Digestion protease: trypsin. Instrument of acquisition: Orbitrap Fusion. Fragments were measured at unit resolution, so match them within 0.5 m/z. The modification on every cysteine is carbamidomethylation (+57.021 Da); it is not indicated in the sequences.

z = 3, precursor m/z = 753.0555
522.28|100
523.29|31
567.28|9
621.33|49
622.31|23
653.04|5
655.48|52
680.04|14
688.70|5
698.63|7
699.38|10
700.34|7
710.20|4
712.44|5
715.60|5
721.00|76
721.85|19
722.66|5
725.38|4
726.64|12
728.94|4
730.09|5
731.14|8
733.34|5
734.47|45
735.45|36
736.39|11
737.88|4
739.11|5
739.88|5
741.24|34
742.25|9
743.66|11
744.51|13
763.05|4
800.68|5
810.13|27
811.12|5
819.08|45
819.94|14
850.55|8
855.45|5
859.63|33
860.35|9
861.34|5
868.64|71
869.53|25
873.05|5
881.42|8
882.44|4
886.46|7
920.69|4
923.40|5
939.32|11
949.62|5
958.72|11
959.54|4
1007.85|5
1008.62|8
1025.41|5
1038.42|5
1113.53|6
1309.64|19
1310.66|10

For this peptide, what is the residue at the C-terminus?
That is arginine (R).

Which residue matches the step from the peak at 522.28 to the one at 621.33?
The distance between the peaks is 99.05, which fits the residue mass of valine (V), 99.07.

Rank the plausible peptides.
ELVATGKPDSFSGSFLVPSYR (99%)

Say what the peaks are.
522.28: y4; 523.29: y4 13C; 621.33: y5; 622.31: y5 13C; 680.04: b14-H2O^2+; 699.38: b7; 734.47: y6; 810.13: b16-H2O^2+; 819.08: b16^2+; 859.63: b17-H2O^2+; 868.64: b17^2+; 881.42: y7; 882.44: y7 13C; 958.72: y18^2+; 1025.41: y9

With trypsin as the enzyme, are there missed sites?
There are none.

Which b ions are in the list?
b7, b16 and b17.

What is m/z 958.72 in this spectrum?
m/z 958.72 corresponds to y18^2+, i.e. the last 18 residues (ATGKPDSFSGSFLVPSYR), charge 2+.